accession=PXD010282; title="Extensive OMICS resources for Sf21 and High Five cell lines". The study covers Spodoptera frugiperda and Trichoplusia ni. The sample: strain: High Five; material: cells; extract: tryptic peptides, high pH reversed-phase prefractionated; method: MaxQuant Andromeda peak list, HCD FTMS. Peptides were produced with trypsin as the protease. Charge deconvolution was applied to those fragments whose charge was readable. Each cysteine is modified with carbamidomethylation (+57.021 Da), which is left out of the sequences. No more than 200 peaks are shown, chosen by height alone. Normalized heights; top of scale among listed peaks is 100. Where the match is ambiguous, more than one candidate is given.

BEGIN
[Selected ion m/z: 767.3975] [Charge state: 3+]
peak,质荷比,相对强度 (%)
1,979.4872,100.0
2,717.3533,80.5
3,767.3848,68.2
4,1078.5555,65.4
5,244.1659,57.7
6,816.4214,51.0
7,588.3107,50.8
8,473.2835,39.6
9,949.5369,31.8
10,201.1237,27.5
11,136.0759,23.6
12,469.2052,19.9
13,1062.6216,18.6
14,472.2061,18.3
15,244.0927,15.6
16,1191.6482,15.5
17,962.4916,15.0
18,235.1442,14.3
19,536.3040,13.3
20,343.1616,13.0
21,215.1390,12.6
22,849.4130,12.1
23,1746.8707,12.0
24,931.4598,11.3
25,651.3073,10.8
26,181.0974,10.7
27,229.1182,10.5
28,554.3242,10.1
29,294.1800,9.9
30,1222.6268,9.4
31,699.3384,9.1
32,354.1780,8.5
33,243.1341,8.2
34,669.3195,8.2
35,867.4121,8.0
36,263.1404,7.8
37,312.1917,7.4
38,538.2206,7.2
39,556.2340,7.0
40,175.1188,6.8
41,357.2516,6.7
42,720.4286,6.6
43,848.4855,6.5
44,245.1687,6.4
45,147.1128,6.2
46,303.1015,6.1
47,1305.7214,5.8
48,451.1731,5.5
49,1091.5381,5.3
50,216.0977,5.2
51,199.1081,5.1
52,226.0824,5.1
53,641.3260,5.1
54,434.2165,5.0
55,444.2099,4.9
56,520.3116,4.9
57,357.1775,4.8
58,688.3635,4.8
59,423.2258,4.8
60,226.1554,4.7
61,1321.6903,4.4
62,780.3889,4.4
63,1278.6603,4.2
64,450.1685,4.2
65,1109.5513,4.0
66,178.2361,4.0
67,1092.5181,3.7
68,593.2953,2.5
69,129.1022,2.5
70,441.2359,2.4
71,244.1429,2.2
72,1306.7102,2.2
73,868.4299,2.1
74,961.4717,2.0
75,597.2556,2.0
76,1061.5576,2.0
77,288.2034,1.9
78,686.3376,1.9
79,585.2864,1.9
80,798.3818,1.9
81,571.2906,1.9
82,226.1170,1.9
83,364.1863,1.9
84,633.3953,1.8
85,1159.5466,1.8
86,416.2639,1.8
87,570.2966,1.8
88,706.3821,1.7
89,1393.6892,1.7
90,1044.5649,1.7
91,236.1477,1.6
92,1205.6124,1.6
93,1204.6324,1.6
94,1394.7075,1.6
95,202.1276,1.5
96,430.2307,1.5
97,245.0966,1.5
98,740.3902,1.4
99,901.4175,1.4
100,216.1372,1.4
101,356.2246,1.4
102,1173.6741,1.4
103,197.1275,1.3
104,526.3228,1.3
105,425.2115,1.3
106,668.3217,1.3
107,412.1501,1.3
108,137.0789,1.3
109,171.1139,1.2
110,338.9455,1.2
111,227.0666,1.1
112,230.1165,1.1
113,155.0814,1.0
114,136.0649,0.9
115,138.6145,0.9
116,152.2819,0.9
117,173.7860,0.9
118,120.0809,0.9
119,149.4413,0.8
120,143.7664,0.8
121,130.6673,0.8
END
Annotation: 175.1188 is y1, 288.2034 is y2, 416.2639 is y3, 473.2835 is y4, 588.3107 is y5, 717.3533 is y6, 816.4214 is y7, 979.4872 is y8, 1078.5555 is y9, 1191.6482 is y10, 1278.6603 is y11, 1393.6892 is y12, 1746.8707 is y16, 243.1341 is b2, 441.2359 is b4, 554.3242 is b5, 1109.5513 is b11, 1222.6268 is b12, 1321.6903 is b13, 571.2906 is y5-NH3, 699.3384 is y6-H2O, 961.4717 is y8-H2O, 423.2258 is b4-H2O, 536.3040 is b5-H2O, 1091.5381 is b11-H2O, 1092.5181 is b11-NH3, 1204.6324 is b12-H2O, 1205.6124 is b12-NH3, 215.1390 is a2, 312.1917 is a3, 526.3228 is a5, 155.0814 is internal PG, 171.1139 is internal PT-CO, 181.0974 is internal PT-H2O, 199.1081 is internal PT, 201.1237 is internal SI, 216.0977 is internal QD-CO, 226.1170 is internal PGA, 229.1182 is internal VE, 235.1442 is internal VY-CO, 244.0927 is internal QD, 263.1404 is internal VY, 354.1780 is internal PGAQ, 444.2099 is internal QDSI, 469.2052 is internal PGAQD, 556.2340 is internal PGAQDS, 136.0759 is imm(Y), 137.0789 is imm(Y) 13C, 202.1276 is internal SI 13C, 236.1477 is internal VY-CO 13C, 245.0966 is internal QD 13C
Putative peptide: LEPTLPGAQDSIVYVEN(deam)GQLR
Assignment confidence: confident, 99%
Alternatives: n/a
Modifications: deamidation on N17; Elemental formula: C101H162N26O35; Share of listed intensity explained: 61%; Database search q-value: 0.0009; Protein: Tetratricopeptide repeat protein 4-like (LOC113494185, A0A7E5VIU9); Location: 260-280; Order taken from the database: L1-E2, P3-T4, P6-Q9